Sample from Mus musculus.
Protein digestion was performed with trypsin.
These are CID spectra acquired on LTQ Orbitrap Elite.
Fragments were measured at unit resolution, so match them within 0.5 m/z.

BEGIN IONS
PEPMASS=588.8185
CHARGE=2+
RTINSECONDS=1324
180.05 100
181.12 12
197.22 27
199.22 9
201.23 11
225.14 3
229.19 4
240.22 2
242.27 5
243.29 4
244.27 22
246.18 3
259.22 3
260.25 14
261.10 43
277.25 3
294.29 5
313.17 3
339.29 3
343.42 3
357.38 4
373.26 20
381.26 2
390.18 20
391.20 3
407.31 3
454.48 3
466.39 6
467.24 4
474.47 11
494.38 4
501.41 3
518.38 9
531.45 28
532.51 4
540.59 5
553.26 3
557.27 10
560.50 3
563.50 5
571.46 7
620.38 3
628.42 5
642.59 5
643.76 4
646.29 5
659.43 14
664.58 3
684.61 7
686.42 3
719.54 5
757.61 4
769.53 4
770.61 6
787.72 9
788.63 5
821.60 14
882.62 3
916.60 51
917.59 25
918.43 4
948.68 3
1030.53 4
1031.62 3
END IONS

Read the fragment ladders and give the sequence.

The neutral mass of the precursor (m/z 588.8185, 2+) is 1175.622 Da.

y series from the C-terminal end, starting value H2O + H+ (19.018):
y2 260.25: +241.23 = possibly K/Q + L/I
y3 373.26: +113.01 = L/I
y4 474.47: +101.21 = T
y5 531.45: +56.98 = G
y6 659.43: +127.98 = K/Q
y7 787.72: +128.29 = K/Q
y8 916.60: +128.88 = E
MH+ exceeds the last y ion by 260.03, corresponding to possibly E + M, or F + L/I, or L/I + M(+15.99), or P + Y

Start at 1.007 (a proton) and follow the b series from the N-terminus:
b2 261.10: +260.09 = possibly E + M, or F + L/I, or L/I + M(+15.99), or P + Y
b3 390.18: +129.08 = E
b4 518.38: +128.20 = K/Q
b5 646.29: +127.91 = K/Q
b ion 1030.53: +384.24 = an unresolved gap
How far from the last b ion to MH+ minus water? 128.09 = K/Q

Joining the ladders at b 1030.53 and y 260.25: 113.14 = L/I

Sequence with mass gaps: {260.09}E(K/Q)(K/Q)GTLL(K/Q). I and L are not distinguished.

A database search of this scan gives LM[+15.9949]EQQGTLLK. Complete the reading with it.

The gap of 260.09 is LM[+15.9949], calculated 260.119.
Calculated mass 1175.622 Da; observed 1175.622 Da.

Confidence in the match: 0.99
Annotated peaks:
260.25 → y2
373.26 → y3
474.47 → y4
531.45 → y5
659.43 → y6
787.72 → y7
916.60 → y8
261.10 → b2
390.18 → b3
518.38 → b4
646.29 → b5
1030.53 → b9
242.27 → y2-H2O
769.53 → y7-H2O
501.41 → b4-NH3
628.42 → b5-H2O
686.42 → b6-NH3
391.20 → b3 M+1
788.63 → y7 M+1
1031.62 → b9 M+1